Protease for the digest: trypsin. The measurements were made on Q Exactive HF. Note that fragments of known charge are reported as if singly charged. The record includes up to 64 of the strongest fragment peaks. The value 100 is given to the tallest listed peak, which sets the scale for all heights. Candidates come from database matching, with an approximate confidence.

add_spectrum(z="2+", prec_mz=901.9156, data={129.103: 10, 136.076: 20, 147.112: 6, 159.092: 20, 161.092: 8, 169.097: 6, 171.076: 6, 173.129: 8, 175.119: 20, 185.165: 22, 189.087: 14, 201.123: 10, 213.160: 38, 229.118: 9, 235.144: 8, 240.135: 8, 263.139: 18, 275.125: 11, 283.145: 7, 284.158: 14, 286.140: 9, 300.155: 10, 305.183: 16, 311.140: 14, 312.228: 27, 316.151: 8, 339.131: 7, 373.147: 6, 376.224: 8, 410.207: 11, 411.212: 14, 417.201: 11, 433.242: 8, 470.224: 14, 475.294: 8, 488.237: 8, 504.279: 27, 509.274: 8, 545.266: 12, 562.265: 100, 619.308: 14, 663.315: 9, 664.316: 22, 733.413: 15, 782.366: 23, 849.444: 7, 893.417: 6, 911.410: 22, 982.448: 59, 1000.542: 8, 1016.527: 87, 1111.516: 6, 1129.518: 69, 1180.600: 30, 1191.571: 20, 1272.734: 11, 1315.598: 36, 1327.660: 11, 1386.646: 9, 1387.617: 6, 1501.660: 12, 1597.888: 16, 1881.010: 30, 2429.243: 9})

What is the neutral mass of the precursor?
Take the m/z, subtract 1.00728, multiply what remains by 2, and you get 1801.817 Da.

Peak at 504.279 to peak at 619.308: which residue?
The distance between the peaks is 115.029, which fits the residue mass of aspartate (D), 115.027.

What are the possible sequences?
{"TSLDAWFAEYDAQSAK": 0.99}

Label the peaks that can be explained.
{"129.103": "y1-H2O", "136.076": "Y immonium", "147.112": "y1", "159.092": "W immonium", "161.092": "a2", "171.076": "b2-H2O", "189.087": "b2", "201.123": "y2-NH3", "284.158": "b3-H2O", "300.155": "LDA internal", "305.183": "y3", "316.151": "SLD internal", "417.201": "b4", "433.242": "y4", "470.224": "b5-H2O", "488.237": "b5", "504.279": "y5", "619.308": "y6", "782.366": "y7", "911.410": "y8", "982.448": "y9", "1111.516": "y10-H2O", "1129.518": "y10", "1315.598": "y11", "1386.646": "y12", "1501.660": "y13"}

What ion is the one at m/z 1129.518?
Ion y10 is the peak at m/z 1129.518: the last 10 residues (FAEYDAQSAK), charge 1+.

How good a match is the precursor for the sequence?
That is an error of +0.4 ppm, since the calculated m/z is 901.9152.